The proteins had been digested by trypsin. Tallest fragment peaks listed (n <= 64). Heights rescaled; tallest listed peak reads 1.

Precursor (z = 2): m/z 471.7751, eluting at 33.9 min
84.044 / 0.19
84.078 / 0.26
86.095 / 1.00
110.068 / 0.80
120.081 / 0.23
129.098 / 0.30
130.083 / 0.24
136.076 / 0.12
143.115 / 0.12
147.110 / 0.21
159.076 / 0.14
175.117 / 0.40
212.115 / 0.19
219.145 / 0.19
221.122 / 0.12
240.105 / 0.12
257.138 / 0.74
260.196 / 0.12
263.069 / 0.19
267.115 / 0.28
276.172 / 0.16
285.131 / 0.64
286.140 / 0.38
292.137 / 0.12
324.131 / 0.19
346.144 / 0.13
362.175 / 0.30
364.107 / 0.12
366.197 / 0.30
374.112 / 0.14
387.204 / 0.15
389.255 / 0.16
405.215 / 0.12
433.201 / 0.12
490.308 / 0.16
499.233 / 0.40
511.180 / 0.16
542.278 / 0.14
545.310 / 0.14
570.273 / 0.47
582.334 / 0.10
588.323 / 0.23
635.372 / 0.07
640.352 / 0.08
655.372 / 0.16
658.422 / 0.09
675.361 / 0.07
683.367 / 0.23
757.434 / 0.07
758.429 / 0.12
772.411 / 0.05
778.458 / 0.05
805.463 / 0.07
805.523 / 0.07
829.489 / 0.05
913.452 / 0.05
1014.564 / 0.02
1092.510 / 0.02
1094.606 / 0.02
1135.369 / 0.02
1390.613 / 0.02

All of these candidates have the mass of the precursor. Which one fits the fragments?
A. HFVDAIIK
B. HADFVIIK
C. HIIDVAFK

Answer: A
Series b and y, matched ions: 8 for A, 6 for B and 2 for C.

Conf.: almost certain
Peaks accounted for: y1 = 147.110, y2 = 260.196, y6 = 658.422, y7 = 805.463, b2 = 285.131, b4 = 499.233, b5 = 570.273, b6 = 683.367, y1-NH3 = 130.083, b2-H2O = 267.115, b3-H2O = 366.197, a2 = 257.138, a5 = 542.278, int. VDA = 286.140, int. FVD = 362.175, imm K-NH3 = 84.078, imm L/I = 86.095, imm H = 110.068, imm F = 120.081